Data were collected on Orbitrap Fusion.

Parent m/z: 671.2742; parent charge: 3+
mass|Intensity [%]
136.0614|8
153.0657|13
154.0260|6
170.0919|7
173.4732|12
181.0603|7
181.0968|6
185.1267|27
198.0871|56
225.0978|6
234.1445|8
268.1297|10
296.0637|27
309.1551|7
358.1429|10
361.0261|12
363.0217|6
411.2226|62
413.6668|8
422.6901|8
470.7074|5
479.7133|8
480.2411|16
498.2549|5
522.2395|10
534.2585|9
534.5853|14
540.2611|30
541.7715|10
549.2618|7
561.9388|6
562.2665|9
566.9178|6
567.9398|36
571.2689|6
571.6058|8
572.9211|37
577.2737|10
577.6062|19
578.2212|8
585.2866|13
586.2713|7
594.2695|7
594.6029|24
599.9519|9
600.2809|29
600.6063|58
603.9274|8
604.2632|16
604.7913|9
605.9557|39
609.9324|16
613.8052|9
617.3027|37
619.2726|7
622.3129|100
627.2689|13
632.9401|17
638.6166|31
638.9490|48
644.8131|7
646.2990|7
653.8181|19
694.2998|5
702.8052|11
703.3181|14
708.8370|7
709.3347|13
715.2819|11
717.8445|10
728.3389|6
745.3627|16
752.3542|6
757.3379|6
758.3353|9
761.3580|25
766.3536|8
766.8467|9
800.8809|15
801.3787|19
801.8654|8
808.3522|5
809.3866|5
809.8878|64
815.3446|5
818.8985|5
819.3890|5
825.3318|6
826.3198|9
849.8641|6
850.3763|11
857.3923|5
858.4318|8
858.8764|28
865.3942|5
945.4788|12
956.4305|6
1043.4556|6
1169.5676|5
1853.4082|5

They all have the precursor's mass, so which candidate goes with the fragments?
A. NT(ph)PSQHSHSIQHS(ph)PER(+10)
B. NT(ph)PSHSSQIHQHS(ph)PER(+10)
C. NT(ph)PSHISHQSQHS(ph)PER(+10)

Answer: A
Matched ions (b and y): 11 for A, 8 for B and 8 for C.

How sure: 99%
Assigned peaks: 185.1267 y1, 198.0871 b2-H3PO4, 225.0978 int HS, 296.0637 b2, 309.1551 y5-H3PO4++, 358.1429 y5++, 411.2226 y3, 479.7133 b9-H3PO4++, 480.2411 y4-H3PO4, 541.7715 y9-H3PO4++, 572.9211 y14+++, 578.2212 y4, 585.2866 y10-H3PO4++, 600.2809 b11-H3PO4++, 617.3027 y5-H3PO4, 638.6166 parent-H3PO4+++, 638.9490 parent-H3PO4+++ isotope, 653.8181 y11-H3PO4++, 694.2998 y11-NH3++, 702.8052 y11++, 703.3181 y11++ isotope, 715.2819 y5, 717.8445 y12-H3PO4++, 745.3627 y6-H3PO4, 761.3580 y13-H3PO4++, 766.8467 y12++, 809.8878 y14-H3PO4++, 825.3318 y6-H2O, 826.3198 y6-NH3, 849.8641 y14-H2O++, 850.3763 y14-NH3++, 858.8764 y14++, 945.4788 y8-H3PO4, 956.4305 y7, 1043.4556 y8, 1169.5676 y10-H3PO4